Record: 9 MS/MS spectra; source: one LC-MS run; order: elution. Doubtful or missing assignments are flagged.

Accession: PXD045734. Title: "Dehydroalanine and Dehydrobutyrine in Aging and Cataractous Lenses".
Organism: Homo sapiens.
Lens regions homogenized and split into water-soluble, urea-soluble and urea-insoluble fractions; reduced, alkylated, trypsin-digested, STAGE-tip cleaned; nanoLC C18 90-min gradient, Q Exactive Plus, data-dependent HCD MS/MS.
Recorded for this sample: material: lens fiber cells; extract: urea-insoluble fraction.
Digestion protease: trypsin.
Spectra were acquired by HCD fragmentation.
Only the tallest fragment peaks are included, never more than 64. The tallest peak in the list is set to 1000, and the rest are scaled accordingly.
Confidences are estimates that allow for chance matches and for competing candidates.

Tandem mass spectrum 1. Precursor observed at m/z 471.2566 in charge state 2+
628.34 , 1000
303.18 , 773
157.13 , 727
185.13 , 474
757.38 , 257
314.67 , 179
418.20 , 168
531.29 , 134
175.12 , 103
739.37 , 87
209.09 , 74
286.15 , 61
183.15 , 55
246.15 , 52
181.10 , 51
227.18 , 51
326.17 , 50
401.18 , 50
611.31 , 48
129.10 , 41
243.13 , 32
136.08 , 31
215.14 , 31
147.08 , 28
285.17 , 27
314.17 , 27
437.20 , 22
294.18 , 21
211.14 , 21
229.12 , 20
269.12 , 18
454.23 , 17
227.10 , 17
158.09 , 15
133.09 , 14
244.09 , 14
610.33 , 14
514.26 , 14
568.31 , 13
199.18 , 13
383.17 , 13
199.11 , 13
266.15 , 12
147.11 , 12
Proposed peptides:
1) ALQ(deam)PLN(deam)QR (high)
Mods: deamidation on Q3 and deamidation on N6; Chemical formula: C40H68N12O14; Precursor error: +0.9 ppm; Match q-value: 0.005; Protein match: Carbonic anhydrase 14 (CA14, Q9ULX7)
Peak identities:
mz,ion
157.13,a2
158.09,y1-NH3
175.12,y1
183.15,PL-CO internal
185.13,b2
199.11,Q(deam)P-CO internal
211.14,PL internal
215.14,LQ(deam)-CO internal
227.10,Q(deam)P internal
229.12,LN(deam) internal
243.13,LQ(deam) internal
244.09,N(deam)Q internal
266.15,y4++
285.17,y2-H2O
286.15,y2-NH3
303.18,y2
314.17,b3
314.67,y5++
326.17,PLN(deam) internal
401.18,y3-NH3
418.20,y3
454.23,PLN(deam)Q internal
514.26,y4-NH3
531.29,y4
611.31,y5-NH3
628.34,y5
757.38,y6

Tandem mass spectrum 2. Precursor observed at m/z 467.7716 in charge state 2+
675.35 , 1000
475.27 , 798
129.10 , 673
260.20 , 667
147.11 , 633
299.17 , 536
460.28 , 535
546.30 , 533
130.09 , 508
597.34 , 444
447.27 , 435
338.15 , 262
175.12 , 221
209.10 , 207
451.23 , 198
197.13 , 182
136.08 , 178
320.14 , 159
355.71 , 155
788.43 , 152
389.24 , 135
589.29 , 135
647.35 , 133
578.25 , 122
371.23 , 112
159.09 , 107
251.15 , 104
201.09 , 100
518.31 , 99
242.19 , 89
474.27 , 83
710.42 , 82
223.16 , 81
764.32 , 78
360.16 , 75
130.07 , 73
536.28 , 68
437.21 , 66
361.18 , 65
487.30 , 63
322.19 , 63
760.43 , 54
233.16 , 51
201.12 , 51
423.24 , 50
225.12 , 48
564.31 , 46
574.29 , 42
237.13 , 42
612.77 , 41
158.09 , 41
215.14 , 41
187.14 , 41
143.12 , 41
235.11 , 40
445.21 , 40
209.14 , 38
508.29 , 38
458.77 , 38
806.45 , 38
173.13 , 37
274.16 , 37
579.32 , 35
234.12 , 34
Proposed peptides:
1) M(diox)LLREIK (medium)
Peak identities:
mz,ion
129.10,y1-H2O
130.09,y1-NH3
147.11,y1
242.19,y2-H2O
260.20,y2
371.23,y3-H2O
389.24,y3
458.77,precursor-H2O++
518.31,a4
546.30,b4
647.35,a5
675.35,b5
788.43,b6

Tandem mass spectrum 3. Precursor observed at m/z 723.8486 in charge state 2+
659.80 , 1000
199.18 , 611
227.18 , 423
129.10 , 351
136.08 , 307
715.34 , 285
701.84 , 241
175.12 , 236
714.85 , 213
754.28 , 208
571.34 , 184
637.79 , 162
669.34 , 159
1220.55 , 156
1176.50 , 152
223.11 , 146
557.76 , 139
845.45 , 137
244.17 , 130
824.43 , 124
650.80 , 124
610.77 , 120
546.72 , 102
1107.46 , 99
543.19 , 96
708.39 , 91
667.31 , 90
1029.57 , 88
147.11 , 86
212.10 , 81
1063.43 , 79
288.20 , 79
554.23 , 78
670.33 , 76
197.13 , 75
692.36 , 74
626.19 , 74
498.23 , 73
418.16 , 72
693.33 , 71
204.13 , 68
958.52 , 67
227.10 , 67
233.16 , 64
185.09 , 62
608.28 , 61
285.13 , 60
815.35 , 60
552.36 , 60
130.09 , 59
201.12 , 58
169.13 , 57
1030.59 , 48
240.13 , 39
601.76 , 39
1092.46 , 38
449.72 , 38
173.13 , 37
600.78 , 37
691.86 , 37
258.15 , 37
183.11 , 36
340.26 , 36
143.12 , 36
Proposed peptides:
1) IILYENPNFTGK with a calcium ion in place of two protons (+37.947 Da) (unlocalised) (very low)
Peak identities:
mz,ion
129.10,y1-H2O
130.09,y1-NH3
136.08,imm. Y
147.11,y1
199.18,a2
204.13,y2
227.18,b2
340.26,b3
554.23,y9++
601.76,y10-H2O++
610.77,y10++
667.31,y11++
714.85,precursor-H2O++
715.34,precursor-NH3++
1220.55,y10

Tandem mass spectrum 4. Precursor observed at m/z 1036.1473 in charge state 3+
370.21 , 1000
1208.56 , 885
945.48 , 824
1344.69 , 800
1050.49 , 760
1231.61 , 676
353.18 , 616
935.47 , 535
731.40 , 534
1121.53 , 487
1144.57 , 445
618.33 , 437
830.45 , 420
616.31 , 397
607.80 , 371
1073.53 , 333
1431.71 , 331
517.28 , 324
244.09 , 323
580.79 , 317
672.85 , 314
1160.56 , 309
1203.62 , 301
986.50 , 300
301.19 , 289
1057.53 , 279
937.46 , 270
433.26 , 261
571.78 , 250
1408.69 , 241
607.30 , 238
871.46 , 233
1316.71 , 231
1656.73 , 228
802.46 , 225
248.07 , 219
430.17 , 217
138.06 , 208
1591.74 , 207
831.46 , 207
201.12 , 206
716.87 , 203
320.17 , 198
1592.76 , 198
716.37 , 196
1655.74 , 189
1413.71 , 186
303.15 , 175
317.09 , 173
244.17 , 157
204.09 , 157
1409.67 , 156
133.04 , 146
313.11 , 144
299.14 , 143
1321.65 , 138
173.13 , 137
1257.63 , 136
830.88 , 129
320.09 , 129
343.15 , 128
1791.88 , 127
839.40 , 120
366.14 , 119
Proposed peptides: no confident match

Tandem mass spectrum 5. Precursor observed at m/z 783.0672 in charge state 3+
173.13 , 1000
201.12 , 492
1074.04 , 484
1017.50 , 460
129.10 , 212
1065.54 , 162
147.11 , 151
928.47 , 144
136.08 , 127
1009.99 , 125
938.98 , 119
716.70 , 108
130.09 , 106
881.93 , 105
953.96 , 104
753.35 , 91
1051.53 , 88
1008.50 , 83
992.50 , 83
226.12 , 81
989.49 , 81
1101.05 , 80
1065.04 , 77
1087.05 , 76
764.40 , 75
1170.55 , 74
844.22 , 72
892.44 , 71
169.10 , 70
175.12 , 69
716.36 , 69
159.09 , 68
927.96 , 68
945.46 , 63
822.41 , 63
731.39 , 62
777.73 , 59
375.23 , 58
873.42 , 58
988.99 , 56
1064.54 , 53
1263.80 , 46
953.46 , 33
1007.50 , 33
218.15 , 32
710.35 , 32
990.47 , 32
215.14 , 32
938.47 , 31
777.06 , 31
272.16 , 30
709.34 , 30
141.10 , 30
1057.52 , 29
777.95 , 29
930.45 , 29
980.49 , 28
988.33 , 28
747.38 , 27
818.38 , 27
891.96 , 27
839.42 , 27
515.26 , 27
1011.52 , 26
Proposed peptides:
1) SILGTLTVEQIYQDRDQFAK with a sodium ion in place of a proton (+21.982 Da) (unlocalised) (fairly high)
Protein match: Flotillin-2 (FLOT2, Q14254)
Peak identities:
mz,ion
129.10,y1-H2O
130.09,y1-NH3
136.08,imm. Y
147.11,y1
173.13,a2
201.12,b2
215.14,TL internal
218.15,y2
272.16,LGT internal
716.36,y18+++
716.70,y18+++ 13C
747.38,y6-NH3
764.40,y6
777.06,precursor-H2O+++
822.41,y13-H2O++
873.42,y14-NH3++
881.93,y14++
927.96,b16++
928.47,b16++ 13C
938.47,y15++
980.49,y16-NH3++
988.99,y16++
989.49,y8-H2O
990.47,y8-NH3
1007.50,y8
1008.50,y17-H2O++
1017.50,y17++
1064.54,b10
1065.04,y18-H2O++
1065.54,b18++
1074.04,y18++
1101.05,b19++
1170.55,y9

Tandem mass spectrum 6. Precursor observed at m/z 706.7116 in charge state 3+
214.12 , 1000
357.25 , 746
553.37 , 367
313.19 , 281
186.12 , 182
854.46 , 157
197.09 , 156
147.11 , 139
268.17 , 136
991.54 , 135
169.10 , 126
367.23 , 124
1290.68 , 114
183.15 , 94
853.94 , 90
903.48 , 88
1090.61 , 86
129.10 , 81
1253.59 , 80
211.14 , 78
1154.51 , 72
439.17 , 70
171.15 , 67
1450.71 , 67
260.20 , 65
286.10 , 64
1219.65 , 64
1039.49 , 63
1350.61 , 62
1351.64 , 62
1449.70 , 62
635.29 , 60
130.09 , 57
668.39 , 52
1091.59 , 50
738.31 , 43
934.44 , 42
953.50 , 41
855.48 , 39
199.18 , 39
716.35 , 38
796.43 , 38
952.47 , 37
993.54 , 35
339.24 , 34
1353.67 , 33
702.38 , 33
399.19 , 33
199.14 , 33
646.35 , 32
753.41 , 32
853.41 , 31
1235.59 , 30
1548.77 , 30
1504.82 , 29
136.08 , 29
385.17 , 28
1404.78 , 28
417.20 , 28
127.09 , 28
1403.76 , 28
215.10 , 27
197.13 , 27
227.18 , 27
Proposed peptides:
1) VNVVN(deam)STLAEVHWDPVPLK (high)
Mods: deamidation on N5; Chemical formula: C97H152N24O29; Precursor error: -1.3 ppm; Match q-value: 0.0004; Protein match: Neuronal cell adhesion molecule (NRCAM, Q92823)
Peak identities:
mz,ion
129.10,y1-H2O
130.09,y1-NH3
147.11,y1
171.15,VV-CO internal
183.15,PL-CO internal
186.12,a2
197.09,b2-NH3
197.13,PV internal
199.14,VV internal
211.14,PL internal
214.12,b2
215.10,VN(deam) internal
260.20,y2
313.19,b3
339.24,y3-H2O
357.25,y3
417.20,N(deam)STL internal
439.17,HWD internal
553.37,y5
668.39,y6
702.38,y12++
796.43,y14++
853.94,y15++
903.48,y16++
991.54,y8
1090.61,y9
1219.65,y10
1290.68,y11
1403.76,y12
1504.82,y13

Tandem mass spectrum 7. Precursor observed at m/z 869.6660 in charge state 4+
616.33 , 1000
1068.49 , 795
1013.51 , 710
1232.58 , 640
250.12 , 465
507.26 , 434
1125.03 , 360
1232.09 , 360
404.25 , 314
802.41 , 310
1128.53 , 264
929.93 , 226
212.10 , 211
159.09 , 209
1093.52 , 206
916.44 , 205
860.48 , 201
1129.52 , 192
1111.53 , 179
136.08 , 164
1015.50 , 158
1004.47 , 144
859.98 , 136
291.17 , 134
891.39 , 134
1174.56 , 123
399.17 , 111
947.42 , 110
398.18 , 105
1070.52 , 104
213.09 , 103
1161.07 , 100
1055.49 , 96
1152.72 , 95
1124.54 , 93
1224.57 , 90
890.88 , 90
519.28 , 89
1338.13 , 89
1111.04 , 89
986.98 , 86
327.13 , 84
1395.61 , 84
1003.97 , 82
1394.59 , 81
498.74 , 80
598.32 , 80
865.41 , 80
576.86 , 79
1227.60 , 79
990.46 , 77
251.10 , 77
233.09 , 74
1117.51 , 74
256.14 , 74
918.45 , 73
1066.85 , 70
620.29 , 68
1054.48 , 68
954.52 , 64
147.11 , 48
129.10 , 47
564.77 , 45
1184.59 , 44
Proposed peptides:
1) N(deam)YPSRQGPSYQN(deam)DRDLIELVDPNWPDLGSK (very low)
2) NYPSRQGPSYQ(deam)N(deam)DRDLIELVDPNWPDLGSK (very low)
3) NYPSRQ(deam)GPSYQN(deam)DRDLIELVDPNWPDLGSK (very low)
4) N(deam)YPSRQGPSYQ(deam)NDRDLIELVDPNWPDLGSK (very low)
The fragments leave the site open.
Peak identities, taking the likeliest candidate:
mz,ion
129.10,y1-H2O
136.08,imm. Y
147.11,y1
159.09,imm. W
212.10,PN internal
213.09,DP internal
251.10,a2
291.17,y3
327.13,DPN internal
398.18,PNW internal
399.17,WPD internal
404.25,y4
498.74,y9-NH3++
507.26,y9++
519.28,y5
564.77,y10++
598.32,y6-H2O
616.33,y6
802.41,y7
865.41,precursor-NH3++++
890.88,b15++
891.39,b15++ 13C
947.42,b16++
1003.97,b17++
1004.47,b17++ 13C
1013.51,y9
1068.49,b18++
1125.03,b19++
1128.53,y10
1174.56,b20++
1227.60,y11
1232.09,b21++
1232.58,b21++ 13C
1394.59,b12

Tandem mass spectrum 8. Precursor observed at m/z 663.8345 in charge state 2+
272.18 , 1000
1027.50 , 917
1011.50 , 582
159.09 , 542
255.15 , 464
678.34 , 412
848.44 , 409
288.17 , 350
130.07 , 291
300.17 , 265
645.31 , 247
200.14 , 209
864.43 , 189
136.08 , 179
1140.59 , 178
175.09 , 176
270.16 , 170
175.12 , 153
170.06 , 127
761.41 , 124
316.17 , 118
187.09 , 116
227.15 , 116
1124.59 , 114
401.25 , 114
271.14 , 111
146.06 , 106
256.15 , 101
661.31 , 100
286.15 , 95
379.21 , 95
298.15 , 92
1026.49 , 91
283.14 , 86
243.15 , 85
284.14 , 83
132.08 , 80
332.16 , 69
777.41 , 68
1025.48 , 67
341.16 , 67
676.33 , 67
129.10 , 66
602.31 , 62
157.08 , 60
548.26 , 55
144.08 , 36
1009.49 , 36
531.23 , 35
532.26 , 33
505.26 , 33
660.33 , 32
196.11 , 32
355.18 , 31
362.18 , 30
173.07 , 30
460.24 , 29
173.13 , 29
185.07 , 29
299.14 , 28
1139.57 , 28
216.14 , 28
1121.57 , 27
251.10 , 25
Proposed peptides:
1) WLYSVPW(ox)GFR (low)
2) WLYSVP(ox)WGFR (very low)
The fragments leave the site open.
Peak identities, taking the likeliest candidate:
mz,ion
136.08,imm. Y
159.09,imm. W
175.12,y1
251.10,YS internal
272.18,a2
300.17,b2
362.18,y3-NH3
379.21,y3
532.26,b4-H2O
661.31,y5-NH3
678.34,y5
777.41,y6
864.43,y7
1009.49,y8-H2O
1027.50,y8
1140.59,y9

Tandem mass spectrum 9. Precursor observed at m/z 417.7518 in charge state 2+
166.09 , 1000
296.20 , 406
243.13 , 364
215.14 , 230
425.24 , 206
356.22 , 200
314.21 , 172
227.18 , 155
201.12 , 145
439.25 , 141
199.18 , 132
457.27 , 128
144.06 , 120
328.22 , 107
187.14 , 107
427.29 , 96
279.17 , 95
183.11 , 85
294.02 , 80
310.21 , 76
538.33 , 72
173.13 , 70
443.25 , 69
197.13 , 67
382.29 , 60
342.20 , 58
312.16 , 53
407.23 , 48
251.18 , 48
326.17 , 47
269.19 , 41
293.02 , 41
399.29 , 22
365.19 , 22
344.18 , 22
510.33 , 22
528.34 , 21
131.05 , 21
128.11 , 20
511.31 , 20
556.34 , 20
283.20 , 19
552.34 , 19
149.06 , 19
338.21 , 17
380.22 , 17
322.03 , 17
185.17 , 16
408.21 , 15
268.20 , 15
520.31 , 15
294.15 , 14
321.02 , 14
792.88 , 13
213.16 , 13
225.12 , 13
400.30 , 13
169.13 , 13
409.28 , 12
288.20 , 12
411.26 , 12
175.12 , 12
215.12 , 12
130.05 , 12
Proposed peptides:
1) VTILELF (fairly high)
Mods: none; Chemical formula: C41H67N7O11; Precursor error: -1.0 ppm; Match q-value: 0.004; Protein match: Solute carrier family 2, facilitated glucose transporter member 1 (SLC2A1, P11166)
Peak identities:
mz,ion
166.09,y1
173.13,a2
183.11,b2-H2O
187.14,TI-CO internal
197.13,TI-H2O internal
199.18,IL-CO internal
201.12,b2
215.14,TI internal
225.12,LE-H2O internal
227.18,IL internal
243.13,LE internal
279.17,y2
296.20,b3-H2O
310.21,TIL-H2O internal
314.21,b3
328.22,TIL internal
338.21,ILE-H2O internal
356.22,ILE internal
399.29,a4
408.21,y3
409.28,b4-H2O
427.29,b4
457.27,TILE internal
528.34,a5
538.33,b5-H2O
556.34,b5